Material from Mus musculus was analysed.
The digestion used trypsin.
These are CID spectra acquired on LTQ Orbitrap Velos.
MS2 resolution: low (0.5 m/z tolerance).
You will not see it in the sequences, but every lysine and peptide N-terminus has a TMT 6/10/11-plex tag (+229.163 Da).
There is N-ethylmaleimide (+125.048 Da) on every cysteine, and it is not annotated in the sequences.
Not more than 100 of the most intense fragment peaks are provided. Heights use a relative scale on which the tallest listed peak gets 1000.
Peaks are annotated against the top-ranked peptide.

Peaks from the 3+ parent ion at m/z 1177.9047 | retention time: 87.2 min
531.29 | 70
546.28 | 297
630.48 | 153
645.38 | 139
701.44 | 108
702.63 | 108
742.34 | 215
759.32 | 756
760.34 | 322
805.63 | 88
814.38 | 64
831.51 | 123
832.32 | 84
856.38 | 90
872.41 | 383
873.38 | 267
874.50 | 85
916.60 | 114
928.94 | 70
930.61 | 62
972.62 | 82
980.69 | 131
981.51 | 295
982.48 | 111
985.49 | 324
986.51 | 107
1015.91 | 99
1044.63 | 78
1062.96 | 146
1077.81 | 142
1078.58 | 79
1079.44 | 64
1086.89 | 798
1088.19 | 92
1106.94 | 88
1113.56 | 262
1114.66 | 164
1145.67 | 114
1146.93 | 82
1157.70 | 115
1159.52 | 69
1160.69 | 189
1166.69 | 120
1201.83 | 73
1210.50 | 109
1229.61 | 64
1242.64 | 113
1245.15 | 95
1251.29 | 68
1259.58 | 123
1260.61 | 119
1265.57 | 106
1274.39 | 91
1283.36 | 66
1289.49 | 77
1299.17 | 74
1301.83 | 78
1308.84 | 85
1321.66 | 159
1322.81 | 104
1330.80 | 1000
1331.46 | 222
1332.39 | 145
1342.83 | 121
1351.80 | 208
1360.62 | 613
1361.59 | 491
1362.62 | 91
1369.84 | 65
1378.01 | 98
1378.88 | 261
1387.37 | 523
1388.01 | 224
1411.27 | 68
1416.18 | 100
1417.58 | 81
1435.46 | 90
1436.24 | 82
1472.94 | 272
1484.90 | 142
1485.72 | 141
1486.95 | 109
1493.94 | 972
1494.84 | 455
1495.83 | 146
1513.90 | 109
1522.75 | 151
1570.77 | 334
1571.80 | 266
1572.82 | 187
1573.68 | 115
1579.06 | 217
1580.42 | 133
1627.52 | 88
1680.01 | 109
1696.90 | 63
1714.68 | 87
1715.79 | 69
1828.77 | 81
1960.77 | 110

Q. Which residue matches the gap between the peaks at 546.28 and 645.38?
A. Delta = 99.10; match: valine (V) (residue mass 99.07).

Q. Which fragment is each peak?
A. 1330.80 (b22^2); 1493.94 (b25^2); 1086.89 (y19^2); 759.32 (y6); 1360.62 (b10); 1387.37 (b23^2); 1361.59 (b10 13C); 872.41 (y7); 1570.77 (b12); 985.49 (y8); 760.34 (y6 13C); 546.28 (y4); 981.51 (y17^2); 873.38 (y7 13C); 1571.80 (b12 13C); 1113.56 (y9); 742.34 (y6-NH3); 1114.66 (y9 13C); 1321.66 (b22-H2O^2); 630.48 (b4 or b9^2); 1484.90 (b25-H2O^2); 1485.72 (y12); 645.38 (y5); 980.69 (b16^2); 1259.58 (b9); 1260.61 (b9 13C); 916.60 (b7); 1145.67 (b19^2); 1242.64 (y10); 1210.50 (b20^2); 701.44 (b5); 986.51 (y8 13C); 1416.18 (y24^2); 1274.39 (b21^2); 1714.68 (b14); 1308.84 (y22^2); 1828.77 (b15); 531.29 (b3); 1715.79 (b14 13C); 1251.29 (y21^2); 814.38 (b13^2); 1696.90 (b14-H2O)

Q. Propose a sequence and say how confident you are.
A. TSLVASQDCTPLGSNMSDQEQLLNVENQR
Chance of being right: 0.99

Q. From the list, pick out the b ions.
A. b3, b5, b7, b9, b10, b12, b13, b14, b15, b16, b19, b20, b21, b22, b23 and b25.

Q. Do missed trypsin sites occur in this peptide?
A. None were missed.

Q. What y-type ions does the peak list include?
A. y4, y5, y6, y7, y8, y9, y10, y12, y17, y19, y21, y22 and y24.